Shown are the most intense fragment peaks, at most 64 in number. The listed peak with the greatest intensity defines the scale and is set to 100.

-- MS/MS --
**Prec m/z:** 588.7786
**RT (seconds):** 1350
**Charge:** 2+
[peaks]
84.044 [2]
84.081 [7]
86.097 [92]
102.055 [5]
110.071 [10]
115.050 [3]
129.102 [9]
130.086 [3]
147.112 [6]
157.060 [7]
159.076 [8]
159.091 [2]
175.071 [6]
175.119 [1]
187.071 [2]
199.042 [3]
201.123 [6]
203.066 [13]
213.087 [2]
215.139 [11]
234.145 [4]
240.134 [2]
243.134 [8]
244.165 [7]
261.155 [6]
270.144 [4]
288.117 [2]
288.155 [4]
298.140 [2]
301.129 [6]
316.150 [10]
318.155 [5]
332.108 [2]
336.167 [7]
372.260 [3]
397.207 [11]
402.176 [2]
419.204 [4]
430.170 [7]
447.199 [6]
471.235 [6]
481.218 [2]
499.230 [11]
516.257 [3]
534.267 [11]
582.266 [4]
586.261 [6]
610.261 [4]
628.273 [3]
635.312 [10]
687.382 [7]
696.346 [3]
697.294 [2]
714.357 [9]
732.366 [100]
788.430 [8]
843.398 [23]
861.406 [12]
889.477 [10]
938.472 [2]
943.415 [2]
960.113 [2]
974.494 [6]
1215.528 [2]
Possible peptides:
#1 SDIEPTHYSK (confidence 99%)
Modified residues: none; Precursor mass error: -2.7 ppm; Intensity explained: 76%; Bonds covered: 8 of 9; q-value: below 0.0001; From protein: Putative p30 dbc protein (G4VSY1)
What each peak is:
84.044: E-18 immonium
84.081: K-17 immonium
86.097: L/I immonium
102.055: E immonium
110.071: H immonium
129.102: y1-18
130.086: y1-17
147.112: y1
175.071: a2
203.066: b2
215.139: int(IE-28)
234.145: y2
243.134: int(IE)
288.155: a3
298.140: b3-18
301.129: int(HY)
316.150: b3
318.155: int(PTH-18)
336.167: int(PTH)
397.207: y3
402.176: int(THY)
499.230: int(PTHY)
516.257: y4-18
534.267: y4
586.261: int(PTHYS)
635.312: y5
714.357: y6-18
732.366: y6
843.398: y7-18
861.406: y7
943.415: b8
974.494: y8

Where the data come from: Organism: Schistosoma mansoni. Sample conditions: material: esophageal fragment of adult worm; time: adult, 45 days after mouse infection. Digested with trypsin. MS used: Q Exactive HF.